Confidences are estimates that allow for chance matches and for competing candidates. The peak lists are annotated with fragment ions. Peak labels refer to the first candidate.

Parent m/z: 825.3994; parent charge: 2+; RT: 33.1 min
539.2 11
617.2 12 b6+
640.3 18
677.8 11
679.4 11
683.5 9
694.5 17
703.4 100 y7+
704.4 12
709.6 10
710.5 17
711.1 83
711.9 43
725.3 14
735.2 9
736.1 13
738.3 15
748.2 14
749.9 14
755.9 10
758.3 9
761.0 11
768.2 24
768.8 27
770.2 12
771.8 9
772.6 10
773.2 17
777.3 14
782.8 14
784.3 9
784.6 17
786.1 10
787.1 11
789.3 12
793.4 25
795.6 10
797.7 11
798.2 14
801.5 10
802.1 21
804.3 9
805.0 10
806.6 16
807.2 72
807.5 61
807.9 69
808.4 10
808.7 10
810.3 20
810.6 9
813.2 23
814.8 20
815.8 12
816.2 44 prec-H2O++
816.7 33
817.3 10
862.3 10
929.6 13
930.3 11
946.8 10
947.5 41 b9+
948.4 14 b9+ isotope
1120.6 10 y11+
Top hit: AKSENSSGWPGSSISR [0.90]
Precursor mass error: +2.3 ppm
Share of listed intensity explained: 17%
Backbone bonds with an ion: 3 of 15
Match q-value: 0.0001
Precursor neutral mass: 1648.784 Da
Residues the ladder does not order: A1-N5, S7-W9, P10-R16

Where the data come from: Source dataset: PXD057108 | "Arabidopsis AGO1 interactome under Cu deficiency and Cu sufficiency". The analysed material came from Arabidopsis thaliana. The sample: strain: Col-0; material: seedlings; time: 12 days growth; extract: Strep-Tactin affinity purification of TST-AGO1 complexes. Digestion was done with trypsin. The instrument in this experiment was Orbitrap Fusion; ions were fragmented by CID. Fragment masses are of low resolution, good to about 0.5 m/z.